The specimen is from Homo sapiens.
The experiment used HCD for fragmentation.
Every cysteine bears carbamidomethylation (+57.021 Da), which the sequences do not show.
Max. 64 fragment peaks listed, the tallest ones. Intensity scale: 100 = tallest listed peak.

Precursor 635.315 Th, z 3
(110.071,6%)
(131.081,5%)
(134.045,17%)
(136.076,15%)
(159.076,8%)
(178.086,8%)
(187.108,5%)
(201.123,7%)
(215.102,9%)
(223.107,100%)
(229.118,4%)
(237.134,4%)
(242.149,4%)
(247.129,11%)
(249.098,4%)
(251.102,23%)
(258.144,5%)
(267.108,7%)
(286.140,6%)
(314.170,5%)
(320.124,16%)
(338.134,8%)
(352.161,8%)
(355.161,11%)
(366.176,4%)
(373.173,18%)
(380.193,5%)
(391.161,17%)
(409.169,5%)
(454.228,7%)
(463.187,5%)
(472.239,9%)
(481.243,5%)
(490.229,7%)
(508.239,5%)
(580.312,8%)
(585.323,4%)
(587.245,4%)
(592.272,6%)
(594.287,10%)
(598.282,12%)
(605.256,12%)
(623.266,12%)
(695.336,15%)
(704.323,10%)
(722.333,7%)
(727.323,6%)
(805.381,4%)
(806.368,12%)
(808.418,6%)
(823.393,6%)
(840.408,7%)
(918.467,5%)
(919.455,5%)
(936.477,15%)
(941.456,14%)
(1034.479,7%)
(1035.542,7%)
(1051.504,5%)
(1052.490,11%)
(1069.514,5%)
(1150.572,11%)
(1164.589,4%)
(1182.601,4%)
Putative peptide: SYSAVDVLQTLEHVDLD - almost certain, 99%
PTMs: none
Chemical formula: C83H130N20O31
Matched intensity: 76%
Bonds covered: 13 of 16
From protein: Malonyl-CoA-acyl carrier protein transacylase, mitochondrial (MCAT, Q8IVS2)
Protein positions: 368-384
Species: Homo sapiens
Measured neutral mass: 1902.923 Da
Order not shown by the fragments: S1-Y2, H13-D15
Ions assigned: {"110.07": "imm(H)", "131.08": "SA-CO internal", "134.05": "y1", "136.08": "imm(Y)", "159.08": "SA internal", "187.11": "VD-CO internal", "215.10": "VD internal", "223.11": "a2", "229.12": "y2-H2O", "237.13": "HV internal", "242.15": "LQ internal", "247.13": "y2", "249.10": "EH-H2O internal", "251.10": "b2", "258.14": "SAV internal", "267.11": "EH internal", "286.14": "AVD internal", "314.17": "VDV internal", "320.12": "b3-H2O", "338.13": "b3", "352.16": "HVD internal", "355.16": "y6-H2O++", "366.18": "EHV internal", "373.17": "SAVD internal", "380.19": "LEH internal", "391.16": "b4-H2O", "409.17": "b4", "472.24": "QTLE internal", "481.24": "TLEH internal", "490.23": "b5-H2O", "508.24": "b5", "598.28": "y5", "605.26": "b6-H2O", "623.27": "b6", "704.32": "b7-H2O", "722.33": "b7", "727.32": "y6", "840.41": "y7", "941.46": "y8", "1051.50": "y9-H2O", "1052.49": "y9-NH3", "1069.51": "y9", "1164.59": "y10-H2O", "1182.60": "y10"}